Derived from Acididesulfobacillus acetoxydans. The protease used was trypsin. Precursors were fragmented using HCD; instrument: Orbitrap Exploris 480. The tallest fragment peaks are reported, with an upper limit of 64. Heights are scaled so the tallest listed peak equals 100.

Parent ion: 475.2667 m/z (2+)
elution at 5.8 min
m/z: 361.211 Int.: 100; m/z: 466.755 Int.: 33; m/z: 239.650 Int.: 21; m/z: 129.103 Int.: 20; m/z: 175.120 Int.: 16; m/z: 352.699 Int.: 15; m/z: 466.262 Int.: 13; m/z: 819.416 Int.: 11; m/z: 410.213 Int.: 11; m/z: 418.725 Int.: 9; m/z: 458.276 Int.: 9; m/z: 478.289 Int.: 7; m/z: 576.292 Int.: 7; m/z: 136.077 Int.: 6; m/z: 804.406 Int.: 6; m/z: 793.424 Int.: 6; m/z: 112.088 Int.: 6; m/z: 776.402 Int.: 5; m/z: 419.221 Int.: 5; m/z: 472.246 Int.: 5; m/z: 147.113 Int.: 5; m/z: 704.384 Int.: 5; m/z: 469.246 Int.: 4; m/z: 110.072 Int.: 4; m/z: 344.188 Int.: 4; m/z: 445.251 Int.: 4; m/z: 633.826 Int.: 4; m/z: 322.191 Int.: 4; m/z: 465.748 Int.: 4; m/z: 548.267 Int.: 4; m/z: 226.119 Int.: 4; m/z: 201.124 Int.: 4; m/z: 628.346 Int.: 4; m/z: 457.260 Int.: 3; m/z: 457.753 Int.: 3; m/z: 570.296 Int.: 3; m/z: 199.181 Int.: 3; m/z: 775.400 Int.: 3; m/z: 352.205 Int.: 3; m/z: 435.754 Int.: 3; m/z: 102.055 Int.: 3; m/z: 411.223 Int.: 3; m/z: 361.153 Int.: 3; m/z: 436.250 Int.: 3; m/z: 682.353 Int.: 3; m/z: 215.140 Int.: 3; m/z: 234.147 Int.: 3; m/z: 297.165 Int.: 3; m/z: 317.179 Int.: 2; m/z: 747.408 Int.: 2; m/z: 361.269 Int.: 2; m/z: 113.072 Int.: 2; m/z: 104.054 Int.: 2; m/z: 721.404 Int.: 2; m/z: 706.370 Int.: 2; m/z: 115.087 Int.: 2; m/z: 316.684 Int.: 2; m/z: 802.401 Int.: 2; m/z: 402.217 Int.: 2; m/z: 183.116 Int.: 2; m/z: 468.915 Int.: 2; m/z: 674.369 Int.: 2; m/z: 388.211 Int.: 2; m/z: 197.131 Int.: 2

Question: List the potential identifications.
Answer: LDKDRFR (confidence 99%)

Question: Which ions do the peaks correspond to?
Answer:
mz,ion
175.120,y1 +R
322.191,y2 +F
478.289,y3 +R
297.165,y4(2+) +D
721.404,y5 +K
361.211,y5(2+)
418.725,y6(2+) +D
472.246,b4
628.346,b5 +R
775.400,b6 +F
388.211,b6(2+)
576.292,y4-NH3
704.384,y5-NH3
352.205,y5-H2O(2+)
352.699,y5-NH3(2+)
819.416,y6-NH3
410.213,y6-NH3(2+)
201.124,a2
466.262,precursor-H2O(2+)
466.755,precursor-NH3(2+)
112.088,R-NH3 immonium

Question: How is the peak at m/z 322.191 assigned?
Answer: Ion: y2. m/z: 322.191. Corresponds to the last 2 residues (FR), charge 1+.

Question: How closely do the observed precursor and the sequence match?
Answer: The calculated value is m/z 475.2643, and the resulting error is +5.0 ppm.

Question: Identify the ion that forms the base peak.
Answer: m/z 361.211 corresponds to y5(2+), i.e. the last 5 residues (KDRFR), charge 2+.

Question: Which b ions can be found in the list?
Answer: b4, b5 and b6.